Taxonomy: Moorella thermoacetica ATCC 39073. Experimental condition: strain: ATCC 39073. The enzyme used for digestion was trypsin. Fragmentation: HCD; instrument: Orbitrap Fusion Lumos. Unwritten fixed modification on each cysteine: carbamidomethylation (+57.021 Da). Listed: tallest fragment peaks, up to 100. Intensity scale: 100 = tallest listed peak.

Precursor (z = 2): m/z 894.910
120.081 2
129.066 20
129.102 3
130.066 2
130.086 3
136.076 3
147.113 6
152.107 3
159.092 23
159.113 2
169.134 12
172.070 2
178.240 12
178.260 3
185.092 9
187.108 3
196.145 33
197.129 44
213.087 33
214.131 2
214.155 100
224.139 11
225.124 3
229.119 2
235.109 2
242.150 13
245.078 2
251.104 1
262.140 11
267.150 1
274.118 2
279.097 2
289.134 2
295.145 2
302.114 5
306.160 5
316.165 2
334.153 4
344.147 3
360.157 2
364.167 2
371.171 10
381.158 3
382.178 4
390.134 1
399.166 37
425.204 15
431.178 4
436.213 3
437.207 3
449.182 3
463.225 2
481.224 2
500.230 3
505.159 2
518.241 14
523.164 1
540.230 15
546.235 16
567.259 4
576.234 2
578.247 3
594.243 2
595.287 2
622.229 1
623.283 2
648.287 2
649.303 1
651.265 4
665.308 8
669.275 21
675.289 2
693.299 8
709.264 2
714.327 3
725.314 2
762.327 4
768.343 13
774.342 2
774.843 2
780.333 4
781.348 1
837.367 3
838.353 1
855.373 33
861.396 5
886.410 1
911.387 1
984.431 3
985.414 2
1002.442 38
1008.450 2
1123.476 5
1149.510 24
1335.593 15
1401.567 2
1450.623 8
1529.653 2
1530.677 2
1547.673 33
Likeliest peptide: QIPDWFFSVEDYDK (confident, 99%)
Matched intensity: 70% | Cleavages seen: 12 of 13 | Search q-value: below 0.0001 | Precursor neutral mass: 1787.805 Da | Order taken from the database: Q1-I2
Peak labels: 214.155: a2+, 1002.442: y8+, 399.166: internal-PDW, 213.087: internal-PD, 855.373: y7+, 1547.673: y12+, 1149.510: y9+, 159.092: imm(W), 669.275: y5+, 546.235: internal-PDWF, 425.204: y3+, 540.230: y4+, 1335.593: y10+, 768.343: y6+, 242.150: b2+, 262.140: y2+, 224.139: b2-H2O+, 185.092: internal-PD-CO, 1450.623: y11+, 147.113: y1+, 302.114: internal-DW, 306.160: internal-WF-CO, 780.333: internal-PDWFFS, 334.153: internal-WF, 431.178: internal-SVED, 382.178: internal-FFS, 651.265: y5-H2O+, 129.102: y1-H2O+, 187.108: internal-SV, 984.431: y8-H2O+, 449.182: internal-DWF, 437.207: b4-NH3+, 130.086: y1-NH3+, 225.124: b2-NH3+, 136.076: imm(Y), 837.367: y7-H2O+, 344.147: internal-VED, 1529.653: y12-H2O+, 774.843: y12++ M+1, 623.283: b5-NH3+, 364.167: internal-FFS-H2O, 774.342: y12++, 120.081: imm(F), 295.145: internal-FF, 985.414: y8-NH3+, 274.118: internal-DW-CO, 481.224: internal-WFF, 279.097: internal-DY, 229.119: internal-VE, 245.078: internal-ED, 159.113: internal-SV-CO, 235.109: internal-FS, 251.104: internal-DY-CO, 838.353: y7-NH3+, 523.164: internal-EDYD, 267.150: internal-FF-CO